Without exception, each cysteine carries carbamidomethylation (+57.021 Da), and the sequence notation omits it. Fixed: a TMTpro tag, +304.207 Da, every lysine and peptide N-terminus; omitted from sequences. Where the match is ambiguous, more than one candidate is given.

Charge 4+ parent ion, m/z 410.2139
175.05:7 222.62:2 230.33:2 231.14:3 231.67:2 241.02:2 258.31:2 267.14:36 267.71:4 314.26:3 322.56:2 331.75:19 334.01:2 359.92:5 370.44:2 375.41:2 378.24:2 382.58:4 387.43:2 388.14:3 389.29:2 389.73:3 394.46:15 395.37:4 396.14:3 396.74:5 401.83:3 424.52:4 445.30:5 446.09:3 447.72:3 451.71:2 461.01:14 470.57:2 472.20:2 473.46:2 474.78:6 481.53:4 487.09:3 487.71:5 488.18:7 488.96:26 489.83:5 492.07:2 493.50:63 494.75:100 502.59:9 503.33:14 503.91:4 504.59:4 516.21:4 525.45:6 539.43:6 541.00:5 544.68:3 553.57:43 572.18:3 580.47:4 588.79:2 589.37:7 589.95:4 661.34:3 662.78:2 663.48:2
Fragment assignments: y1 (175.05) | y4++ (267.14) | y5++ (331.75) | y7++ (461.01) | b5++ (488.96) | b6++ (553.57)
Assignment: RQEEEEAMRR - 99%
Error: -0.7 ppm
Backbone bonds with an ion: 4 of 9
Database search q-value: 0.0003
Protein: YTH domain-containing family protein 3 (Ythdf3, Q8BYK6)
Protein positions: 569-578
Measured neutral mass: 1636.826 Da
Residues the ladder does not order: R1-E3, A7-R9

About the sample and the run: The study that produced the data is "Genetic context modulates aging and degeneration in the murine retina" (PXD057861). Organism of origin: Mus musculus. The proteins were cleaved with trypsin. MS instrument: Orbitrap Eclipse | fragmentation: CID. Low-resolution MS/MS; allow 0.5 m/z on fragment masses.